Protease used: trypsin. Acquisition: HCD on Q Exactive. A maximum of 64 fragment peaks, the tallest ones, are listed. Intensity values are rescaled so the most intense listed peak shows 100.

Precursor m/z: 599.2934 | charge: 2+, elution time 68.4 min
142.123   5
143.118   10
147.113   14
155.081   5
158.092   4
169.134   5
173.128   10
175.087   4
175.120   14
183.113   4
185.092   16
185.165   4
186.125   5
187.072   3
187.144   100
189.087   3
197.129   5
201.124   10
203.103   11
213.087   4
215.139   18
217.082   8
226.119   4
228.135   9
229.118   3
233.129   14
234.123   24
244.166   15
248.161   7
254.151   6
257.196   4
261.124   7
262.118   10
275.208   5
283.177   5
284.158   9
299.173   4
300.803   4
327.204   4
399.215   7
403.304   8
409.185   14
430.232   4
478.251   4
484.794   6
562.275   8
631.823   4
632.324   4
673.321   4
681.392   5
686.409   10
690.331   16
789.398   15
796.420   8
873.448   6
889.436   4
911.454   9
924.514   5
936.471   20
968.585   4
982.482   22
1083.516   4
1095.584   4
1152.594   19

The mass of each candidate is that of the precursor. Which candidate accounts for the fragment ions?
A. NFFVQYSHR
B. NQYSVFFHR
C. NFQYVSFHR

NFFVQYSHR, labeled A. Matched b and y ions stand at 9 for A, 3 for B and 4 for C.

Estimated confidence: very high, 99%
Interpreted peaks:
| m/z | ion |
|---|---|
| 158.092 | y1-NH3 |
| 175.120 | y1 |
| 234.123 | a2 |
| 262.118 | b2 |
| 399.215 | y3 |
| 409.185 | b3 |
| 562.275 | y4 |
| 690.331 | y5 |
| 789.398 | y6 |
| 936.471 | y7 |
| 1083.516 | y8 |